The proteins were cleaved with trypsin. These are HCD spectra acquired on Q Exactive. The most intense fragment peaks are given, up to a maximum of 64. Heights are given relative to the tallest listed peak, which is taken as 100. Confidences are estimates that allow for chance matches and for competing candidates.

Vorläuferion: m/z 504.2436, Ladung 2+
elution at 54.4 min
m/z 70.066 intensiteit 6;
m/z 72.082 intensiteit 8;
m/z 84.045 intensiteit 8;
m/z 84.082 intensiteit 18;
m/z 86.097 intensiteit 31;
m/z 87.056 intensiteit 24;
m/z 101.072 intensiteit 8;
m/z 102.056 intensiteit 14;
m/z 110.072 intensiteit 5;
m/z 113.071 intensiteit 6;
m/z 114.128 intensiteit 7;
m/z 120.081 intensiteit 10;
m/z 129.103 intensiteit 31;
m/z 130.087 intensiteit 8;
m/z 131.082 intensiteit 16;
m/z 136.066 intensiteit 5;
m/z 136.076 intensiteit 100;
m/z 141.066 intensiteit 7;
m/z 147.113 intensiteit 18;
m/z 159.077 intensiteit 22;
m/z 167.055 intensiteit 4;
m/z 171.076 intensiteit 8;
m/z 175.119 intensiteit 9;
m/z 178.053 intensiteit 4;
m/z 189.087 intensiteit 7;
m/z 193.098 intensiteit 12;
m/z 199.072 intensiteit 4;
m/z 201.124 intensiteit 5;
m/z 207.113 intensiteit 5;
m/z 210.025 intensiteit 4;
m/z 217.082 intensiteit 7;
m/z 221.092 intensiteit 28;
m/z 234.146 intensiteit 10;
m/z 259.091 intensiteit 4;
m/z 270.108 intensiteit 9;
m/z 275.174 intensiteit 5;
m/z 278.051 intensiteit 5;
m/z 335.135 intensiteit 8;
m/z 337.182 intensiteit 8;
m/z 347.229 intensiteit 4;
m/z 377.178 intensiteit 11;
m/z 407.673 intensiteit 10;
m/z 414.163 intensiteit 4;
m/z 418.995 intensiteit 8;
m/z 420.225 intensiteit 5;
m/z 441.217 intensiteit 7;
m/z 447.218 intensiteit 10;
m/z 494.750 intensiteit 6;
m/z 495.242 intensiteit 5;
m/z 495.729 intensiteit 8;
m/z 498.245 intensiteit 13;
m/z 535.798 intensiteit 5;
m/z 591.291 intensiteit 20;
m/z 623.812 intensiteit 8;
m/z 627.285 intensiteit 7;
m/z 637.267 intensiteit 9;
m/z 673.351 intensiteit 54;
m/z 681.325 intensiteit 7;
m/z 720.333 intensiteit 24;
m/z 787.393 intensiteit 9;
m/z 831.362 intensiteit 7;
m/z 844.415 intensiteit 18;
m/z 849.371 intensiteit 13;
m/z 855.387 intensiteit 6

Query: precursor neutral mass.
Applying (m/z − 1.00728) × 2 yields 1006.473 Da.

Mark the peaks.
y1 +K	147.113
y3 +SI	347.229
y6 +PND	673.351
y6^2+	337.182
y7 +N	787.393
y8 +G	844.415
b2 +YG	221.092
b3 +N	335.135
y1-18	129.103
y1-17	130.087
a2	193.098
parent-18^2+	495.242
parent-17^2+	495.729
int. SI	201.124
int. PNDS	414.163
imm P	70.066
imm K-17	84.082
imm L/I	86.097
imm N	87.056
imm Y	136.076

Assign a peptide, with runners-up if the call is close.
YGNPNDSIK - high
Likely co-fragmented peptide: ASEEGNWSK, 2+, precursor 504.23. Ions: b2 159.077, y2 234.146, y3 420.225, y5 591.291, y6 720.333, y7 849.371